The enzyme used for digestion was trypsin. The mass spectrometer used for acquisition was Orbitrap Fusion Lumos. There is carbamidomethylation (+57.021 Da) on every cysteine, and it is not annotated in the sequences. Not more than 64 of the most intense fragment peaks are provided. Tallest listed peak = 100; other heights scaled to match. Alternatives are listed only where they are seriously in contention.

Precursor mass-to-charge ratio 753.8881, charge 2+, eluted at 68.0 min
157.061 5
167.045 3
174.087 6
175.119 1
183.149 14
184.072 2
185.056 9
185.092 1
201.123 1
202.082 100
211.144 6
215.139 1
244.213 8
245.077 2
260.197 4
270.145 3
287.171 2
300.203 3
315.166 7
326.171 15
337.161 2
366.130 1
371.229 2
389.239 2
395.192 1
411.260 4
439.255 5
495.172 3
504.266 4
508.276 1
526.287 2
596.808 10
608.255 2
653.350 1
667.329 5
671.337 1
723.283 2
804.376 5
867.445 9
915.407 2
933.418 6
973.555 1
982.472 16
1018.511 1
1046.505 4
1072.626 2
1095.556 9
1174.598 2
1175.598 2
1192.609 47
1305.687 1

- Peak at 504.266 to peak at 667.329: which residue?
  gap=163.063; residue=tyrosine (Y); residue mass=163.063

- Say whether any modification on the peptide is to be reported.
  No, none.

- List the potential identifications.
  1) SNIPLDISYDEIK (almost certain)

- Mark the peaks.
  260.197 -> y2, 389.239 -> y3, 504.266 -> y4, 667.329 -> y5, 867.445 -> y7, 982.472 -> y8, 1095.556 -> y9, 1192.609 -> y10, 596.808 -> y10 2+, 1305.687 -> y11, 653.350 -> y11 2+, 202.082 -> b2, 315.166 -> b3, 371.229 -> y3-H2O, 1174.598 -> y10-H2O, 184.072 -> b2-H2O, 185.056 -> b2-NH3, 395.192 -> b4-NH3, 508.276 -> b5-NH3, 174.087 -> a2, 287.171 -> a3, 183.149 -> IP-CO internal, 201.123 -> IS internal, 211.144 -> IP internal, 245.077 -> DE internal, 326.171 -> PLD internal, 366.130 -> SYD internal, 439.255 -> IPLD internal, 495.172 -> SYDE internal, 526.287 -> PLDIS internal, 1175.598 -> y10-H2O M+1

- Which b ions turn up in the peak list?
  b2 and b3.

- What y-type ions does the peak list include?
  y2, y3, y4, y5, y7, y8, y9, y10 and y11.

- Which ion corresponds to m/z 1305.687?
  The signal at m/z 1305.687 corresponds to y11, namely the last 11 residues (IPLDISYDEIK), charge 1+.

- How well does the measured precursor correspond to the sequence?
  The m/z calculates to 753.8879, so the error is +0.2 ppm.